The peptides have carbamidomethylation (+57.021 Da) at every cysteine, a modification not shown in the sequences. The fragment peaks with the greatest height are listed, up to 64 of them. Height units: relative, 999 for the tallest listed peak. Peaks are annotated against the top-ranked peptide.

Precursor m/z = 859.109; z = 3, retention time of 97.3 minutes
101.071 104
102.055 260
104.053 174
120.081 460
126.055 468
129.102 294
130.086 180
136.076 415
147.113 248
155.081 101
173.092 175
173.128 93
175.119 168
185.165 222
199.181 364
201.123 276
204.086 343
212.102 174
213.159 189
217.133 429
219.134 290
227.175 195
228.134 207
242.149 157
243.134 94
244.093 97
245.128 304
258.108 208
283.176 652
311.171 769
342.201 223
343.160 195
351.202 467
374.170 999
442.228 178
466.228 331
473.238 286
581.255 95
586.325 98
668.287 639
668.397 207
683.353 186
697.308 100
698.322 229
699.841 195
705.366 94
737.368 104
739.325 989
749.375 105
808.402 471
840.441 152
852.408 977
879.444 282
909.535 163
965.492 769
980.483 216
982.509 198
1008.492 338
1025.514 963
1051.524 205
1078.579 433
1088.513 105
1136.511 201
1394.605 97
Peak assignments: 147.113 y1, 351.202 y3, 466.228 y4, 581.255 y5, 668.287 y6, 739.325 y7, 852.408 y8, 965.492 y9, 1078.579 y10, 155.081 b2, 212.102 b3, 311.171 b4, 840.441 b8, 1025.514 b10, 699.841 b13^2+, 749.375 b14^2+, 129.102 y1-18, 130.086 y1-17, 879.444 b9-18, 1008.492 b10-17, 283.176 a4, 185.165 internal-VL-28, 199.181 internal-LI-28, 213.159 internal-VL, 217.133 internal-PF-28, 227.175 internal-LI, 245.128 internal-PF, 342.201 internal-EVL, 374.170 internal-PFQ(+0.98), 473.238 internal-VPFQ(+0.98), 586.325 internal-PFEVL, 101.071 immonium Q, 102.055 immonium E, 120.081 immonium F
Best candidate: GPGVPFQ(+0.98)RGQPFEVLIIASDDGFK
Match probability: 55%
Not ruled out: GPGVPFQRGQ(+0.98)PFEVLIIASDDGFK 45%
Localization is not certain.
Protein match: Galectin-7 (LGALS7, P47929)
Measured neutral mass: 2574.305 Da

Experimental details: Origin (species): Homo sapiens. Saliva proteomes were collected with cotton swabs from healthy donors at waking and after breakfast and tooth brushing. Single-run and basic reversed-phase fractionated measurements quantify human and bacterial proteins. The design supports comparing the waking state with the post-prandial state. Sample conditions: material: saliva; clinical group: healthy; fraction: 6. The digesting enzyme was trypsin. Precursor fragmentation: HCD.